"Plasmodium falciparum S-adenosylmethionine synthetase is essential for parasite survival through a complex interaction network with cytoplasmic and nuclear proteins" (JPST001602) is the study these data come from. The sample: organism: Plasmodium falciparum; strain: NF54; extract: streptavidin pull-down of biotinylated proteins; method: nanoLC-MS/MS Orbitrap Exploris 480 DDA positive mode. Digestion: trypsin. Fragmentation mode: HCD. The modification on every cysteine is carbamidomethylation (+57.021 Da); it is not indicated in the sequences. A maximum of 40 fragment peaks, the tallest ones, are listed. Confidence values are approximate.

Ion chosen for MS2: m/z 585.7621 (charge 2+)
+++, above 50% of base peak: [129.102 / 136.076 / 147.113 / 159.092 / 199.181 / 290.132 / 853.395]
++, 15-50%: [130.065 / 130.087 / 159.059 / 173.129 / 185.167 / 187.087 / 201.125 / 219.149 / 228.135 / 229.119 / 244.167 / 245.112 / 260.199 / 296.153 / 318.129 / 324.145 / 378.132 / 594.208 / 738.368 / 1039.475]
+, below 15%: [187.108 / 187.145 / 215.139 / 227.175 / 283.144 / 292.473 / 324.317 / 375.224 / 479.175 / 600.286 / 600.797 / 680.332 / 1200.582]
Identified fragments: y1 +K 147.11; y2 +I 260.20; y3 +D 375.22; y6 +TFD 738.37; y7 +D 853.40; y8 +W 1039.48; b2 +MW 318.13; y1-H2O 129.10; y1-NH3 130.09; a2 290.13; int. FDD 378.13; int. DTFD 479.18; imm. W 159.09
Proposed peptides:
- MWDTFDDIK [0.99]
PTMs: none; Monoisotopic mass: 1169.5063 Da; Error: +2.8 ppm; Backbone bonds with an ion: 6 of 8; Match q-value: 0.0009